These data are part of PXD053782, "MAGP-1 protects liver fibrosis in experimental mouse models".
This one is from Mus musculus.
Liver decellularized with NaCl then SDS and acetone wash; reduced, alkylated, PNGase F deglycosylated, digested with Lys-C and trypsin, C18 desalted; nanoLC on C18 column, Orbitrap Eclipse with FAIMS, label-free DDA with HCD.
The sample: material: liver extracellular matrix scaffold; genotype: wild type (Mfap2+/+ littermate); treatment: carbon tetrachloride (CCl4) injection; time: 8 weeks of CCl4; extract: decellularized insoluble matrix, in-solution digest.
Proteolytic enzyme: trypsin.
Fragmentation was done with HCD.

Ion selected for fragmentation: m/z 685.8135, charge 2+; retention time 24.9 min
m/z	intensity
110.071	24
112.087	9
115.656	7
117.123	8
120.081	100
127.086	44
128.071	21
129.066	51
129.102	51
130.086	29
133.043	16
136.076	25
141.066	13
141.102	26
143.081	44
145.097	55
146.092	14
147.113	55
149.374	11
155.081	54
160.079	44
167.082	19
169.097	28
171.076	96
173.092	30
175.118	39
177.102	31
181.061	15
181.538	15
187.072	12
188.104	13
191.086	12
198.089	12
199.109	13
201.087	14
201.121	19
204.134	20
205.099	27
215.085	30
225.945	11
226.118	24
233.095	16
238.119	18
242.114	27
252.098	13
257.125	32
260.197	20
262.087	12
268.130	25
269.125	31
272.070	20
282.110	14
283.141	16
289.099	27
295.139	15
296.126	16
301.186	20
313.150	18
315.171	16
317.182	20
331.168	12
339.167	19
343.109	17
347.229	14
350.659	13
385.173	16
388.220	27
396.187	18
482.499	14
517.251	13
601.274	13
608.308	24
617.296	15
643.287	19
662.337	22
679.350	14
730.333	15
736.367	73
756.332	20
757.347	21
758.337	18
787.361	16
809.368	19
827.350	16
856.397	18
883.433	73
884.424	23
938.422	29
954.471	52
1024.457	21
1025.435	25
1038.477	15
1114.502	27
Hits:
1) GAQC[+57.0215]AFGATC[+57.0215]TVK (99%)
Mods: carbamidomethylation on C4 and carbamidomethylation on C10
Chemical formula: C56H91N17O19S2
Monoisotopic mass: 1369.6119 Da
Mass error: +0.4 ppm
Intensity explained: 27%
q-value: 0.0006
Protein: Agrin (Agrn, A2ASQ1)
Precursor neutral mass: 1369.612 Da
Order not fixed by the main ion series: G1-A2, T9-C10, T11-V12
Marked peaks: 147.113: y1, 347.229: y3, 608.308: y5, 679.350: y6, 736.367: y7, 883.433: y8, 954.471: y9, 1114.502: y10, 129.066: b2, 257.125: b3, 129.102: y1-18, 130.086: y1-17, 331.168: y6-18(2+), 120.081: F immonium, 133.043: C(cam) immonium